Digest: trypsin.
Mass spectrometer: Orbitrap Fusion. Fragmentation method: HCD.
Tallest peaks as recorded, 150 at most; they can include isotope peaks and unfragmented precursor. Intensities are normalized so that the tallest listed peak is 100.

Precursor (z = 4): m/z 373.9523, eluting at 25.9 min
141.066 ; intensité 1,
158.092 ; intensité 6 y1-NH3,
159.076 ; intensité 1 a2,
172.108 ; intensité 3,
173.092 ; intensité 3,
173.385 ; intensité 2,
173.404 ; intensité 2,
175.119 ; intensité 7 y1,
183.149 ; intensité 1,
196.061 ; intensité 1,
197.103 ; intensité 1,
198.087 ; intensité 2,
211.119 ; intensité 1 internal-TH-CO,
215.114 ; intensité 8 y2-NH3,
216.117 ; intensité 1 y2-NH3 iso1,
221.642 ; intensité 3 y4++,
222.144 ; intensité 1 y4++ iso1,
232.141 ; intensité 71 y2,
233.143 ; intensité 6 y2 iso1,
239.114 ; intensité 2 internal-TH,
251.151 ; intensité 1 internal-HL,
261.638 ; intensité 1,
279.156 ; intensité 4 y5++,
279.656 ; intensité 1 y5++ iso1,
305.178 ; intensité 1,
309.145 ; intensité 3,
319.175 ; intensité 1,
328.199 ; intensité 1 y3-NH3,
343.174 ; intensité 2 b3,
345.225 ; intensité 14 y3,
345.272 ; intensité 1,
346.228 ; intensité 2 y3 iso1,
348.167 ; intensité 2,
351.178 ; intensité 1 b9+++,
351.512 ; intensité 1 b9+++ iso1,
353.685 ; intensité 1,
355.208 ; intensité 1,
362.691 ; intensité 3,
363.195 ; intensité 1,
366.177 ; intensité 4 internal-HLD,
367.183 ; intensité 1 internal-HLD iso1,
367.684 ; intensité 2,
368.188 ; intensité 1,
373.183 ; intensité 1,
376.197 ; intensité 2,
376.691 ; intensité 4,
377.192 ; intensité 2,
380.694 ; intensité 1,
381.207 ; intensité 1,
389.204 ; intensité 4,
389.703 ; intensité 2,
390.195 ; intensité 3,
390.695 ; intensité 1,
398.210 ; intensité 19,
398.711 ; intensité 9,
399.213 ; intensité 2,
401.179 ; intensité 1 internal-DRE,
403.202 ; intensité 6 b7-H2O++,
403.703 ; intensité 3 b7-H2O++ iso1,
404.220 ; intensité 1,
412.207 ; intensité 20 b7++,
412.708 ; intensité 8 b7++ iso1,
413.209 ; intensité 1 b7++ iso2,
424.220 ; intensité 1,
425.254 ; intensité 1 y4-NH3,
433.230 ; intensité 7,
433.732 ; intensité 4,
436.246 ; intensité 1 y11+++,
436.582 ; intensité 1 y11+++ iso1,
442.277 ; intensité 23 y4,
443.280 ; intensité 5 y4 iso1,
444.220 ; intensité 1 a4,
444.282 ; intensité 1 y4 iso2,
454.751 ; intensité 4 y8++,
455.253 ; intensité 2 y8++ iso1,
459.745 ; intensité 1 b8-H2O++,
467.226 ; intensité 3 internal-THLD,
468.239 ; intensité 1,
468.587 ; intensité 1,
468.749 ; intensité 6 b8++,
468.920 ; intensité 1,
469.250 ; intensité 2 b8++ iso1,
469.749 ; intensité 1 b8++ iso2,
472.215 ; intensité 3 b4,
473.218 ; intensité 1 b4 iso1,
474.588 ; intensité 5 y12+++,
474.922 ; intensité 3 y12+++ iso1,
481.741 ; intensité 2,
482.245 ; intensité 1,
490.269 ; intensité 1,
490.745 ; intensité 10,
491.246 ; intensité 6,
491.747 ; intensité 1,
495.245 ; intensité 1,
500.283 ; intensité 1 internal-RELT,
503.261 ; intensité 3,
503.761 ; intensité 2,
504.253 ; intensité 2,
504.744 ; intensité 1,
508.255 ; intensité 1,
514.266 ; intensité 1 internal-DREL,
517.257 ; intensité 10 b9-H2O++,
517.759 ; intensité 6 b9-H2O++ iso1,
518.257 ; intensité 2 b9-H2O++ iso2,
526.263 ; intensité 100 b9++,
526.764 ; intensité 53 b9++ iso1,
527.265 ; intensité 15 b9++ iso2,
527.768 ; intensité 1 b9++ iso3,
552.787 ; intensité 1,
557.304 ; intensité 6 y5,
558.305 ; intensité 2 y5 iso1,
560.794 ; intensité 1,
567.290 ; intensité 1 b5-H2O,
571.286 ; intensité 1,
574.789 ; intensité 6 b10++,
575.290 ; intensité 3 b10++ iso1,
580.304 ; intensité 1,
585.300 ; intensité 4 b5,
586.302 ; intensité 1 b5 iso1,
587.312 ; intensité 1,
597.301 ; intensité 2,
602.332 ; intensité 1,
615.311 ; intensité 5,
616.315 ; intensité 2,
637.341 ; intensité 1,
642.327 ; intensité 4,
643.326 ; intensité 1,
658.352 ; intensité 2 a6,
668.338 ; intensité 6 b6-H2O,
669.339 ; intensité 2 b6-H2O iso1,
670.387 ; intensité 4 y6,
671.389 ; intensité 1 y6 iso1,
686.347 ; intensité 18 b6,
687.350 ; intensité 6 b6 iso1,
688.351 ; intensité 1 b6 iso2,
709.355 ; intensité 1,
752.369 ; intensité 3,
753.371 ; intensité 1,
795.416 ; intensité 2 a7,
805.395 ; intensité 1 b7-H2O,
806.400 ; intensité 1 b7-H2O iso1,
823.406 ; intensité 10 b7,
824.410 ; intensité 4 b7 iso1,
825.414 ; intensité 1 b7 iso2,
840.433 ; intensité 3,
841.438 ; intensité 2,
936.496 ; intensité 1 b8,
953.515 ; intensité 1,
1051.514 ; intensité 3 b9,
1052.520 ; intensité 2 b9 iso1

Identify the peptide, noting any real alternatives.
ADRELTHLDPLGR, probability 99%

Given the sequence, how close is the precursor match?
That is an error of +0.5 ppm, since the calculated m/z is 373.9521.